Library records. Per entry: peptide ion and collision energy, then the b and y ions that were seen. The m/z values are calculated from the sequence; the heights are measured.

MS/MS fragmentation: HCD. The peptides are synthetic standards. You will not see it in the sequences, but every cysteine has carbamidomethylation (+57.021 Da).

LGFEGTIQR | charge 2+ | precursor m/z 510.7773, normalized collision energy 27
171.113   14 = b2; 175.119   7 = y1
303.178   8 = y2; 318.181   15 = b3
416.262   10 = y3; 425.725   29 = y7^2+
447.224   10 = b4; 454.235   2 = y8^2+
504.245   1 = b5; 517.309   12 = y4
574.331   100 = y5; 703.373   58 = y6
850.442   21 = y7; 907.463   51 = y8

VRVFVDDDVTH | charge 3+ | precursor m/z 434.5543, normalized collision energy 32
156.077   60 = y1; 251.660   3 = b4^2+
256.177   14 = b2; 257.124   46 = y2
355.245   19 = b3; 356.193   14 = y3
471.220   16 = y4; 502.314   100 = b4
586.247   14 = y5; 601.382   16 = b5
701.274   19 = y6; 716.409   10 = b6
831.436   2 = b7

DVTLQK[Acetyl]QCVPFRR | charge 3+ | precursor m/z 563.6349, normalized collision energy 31
175.119   3 = y1; 215.103   10 = b2
316.150   5 = b3; 417.724   2 = y6^2+
481.753   5 = y7^2+; 566.806   20 = y8^2+
575.341   2 = y4; 630.835   46 = y9^2+
687.377   37 = y10^2+; 737.901   100 = y11^2+

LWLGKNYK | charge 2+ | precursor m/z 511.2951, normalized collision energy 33
147.113   6 = y1; 300.171   47 = b2
310.176   6 = y2; 361.713   4 = y6^2+
413.255   14 = b3; 424.219   18 = y3
454.753   16 = y7^2+; 552.314   7 = y4
609.336   55 = y5; 722.420   100 = y6
875.477   1 = b7; 908.499   18 = y7